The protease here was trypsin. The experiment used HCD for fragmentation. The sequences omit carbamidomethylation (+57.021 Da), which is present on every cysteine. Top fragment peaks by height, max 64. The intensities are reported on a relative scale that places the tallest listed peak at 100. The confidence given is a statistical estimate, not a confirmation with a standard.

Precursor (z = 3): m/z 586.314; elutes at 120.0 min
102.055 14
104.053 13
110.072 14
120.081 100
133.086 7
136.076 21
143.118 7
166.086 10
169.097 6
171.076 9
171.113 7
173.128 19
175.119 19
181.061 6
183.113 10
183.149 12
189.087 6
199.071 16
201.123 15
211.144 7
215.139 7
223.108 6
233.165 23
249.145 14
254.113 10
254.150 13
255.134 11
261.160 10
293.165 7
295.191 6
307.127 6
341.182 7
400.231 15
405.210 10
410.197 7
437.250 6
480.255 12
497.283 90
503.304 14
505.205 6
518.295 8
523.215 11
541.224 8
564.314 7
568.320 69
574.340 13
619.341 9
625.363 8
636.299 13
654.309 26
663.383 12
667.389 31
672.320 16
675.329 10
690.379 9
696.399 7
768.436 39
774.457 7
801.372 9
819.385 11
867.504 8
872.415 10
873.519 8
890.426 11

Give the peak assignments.
175.119: y1
400.231: y4
497.283: y5
249.145: y5 2+
568.320: y6
667.389: y7
768.436: y8
867.504: y9
672.320: b7
819.385: b8
890.426: b9
480.255: y5-NH3
199.071: b2-H2O
541.224: b6-H2O
654.309: b7-H2O
801.372: b8-H2O
872.415: b9-H2O
102.055: a1
189.087: a2
143.118: int(AV-CO)
169.097: int(AP)
171.113: int(AV)
173.128: int(SL-CO)
183.113: int(SL-H2O)
201.123: int(SL)
233.165: int(LF-CO)
261.160: int(LF)
120.081: imm(F)

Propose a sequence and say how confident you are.
[Acetyl]-SSGPTSLFAVTVAPPGAR
Confidence in the match: confident, 99%

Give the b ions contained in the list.
b7, b8 and b9.

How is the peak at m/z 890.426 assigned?
m/z 890.426 represents b9, namely the first 9 residues (SSGPTSLFA), charge 1+.